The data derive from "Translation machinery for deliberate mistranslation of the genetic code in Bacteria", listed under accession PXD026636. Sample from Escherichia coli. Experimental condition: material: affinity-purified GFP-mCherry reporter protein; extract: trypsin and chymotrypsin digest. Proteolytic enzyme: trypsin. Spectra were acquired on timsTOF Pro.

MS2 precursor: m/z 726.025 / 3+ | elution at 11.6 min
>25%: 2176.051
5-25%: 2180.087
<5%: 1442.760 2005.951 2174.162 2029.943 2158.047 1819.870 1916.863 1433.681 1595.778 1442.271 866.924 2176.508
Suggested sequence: LGWSHGDQEIFTREEMIK (confidence 90%)
Modified residues: none
Intensity explained: 84%
Backbone bonds with an ion: 6 of 17
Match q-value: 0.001
Neutral mass: 2175.053 Da
Marked peaks: 2176.05 (precursor); 2005.95 (y16); 2029.94 (b17); 1819.87 (y15); 1916.86 (b16); 1595.78 (y13); 866.92 (y14^2)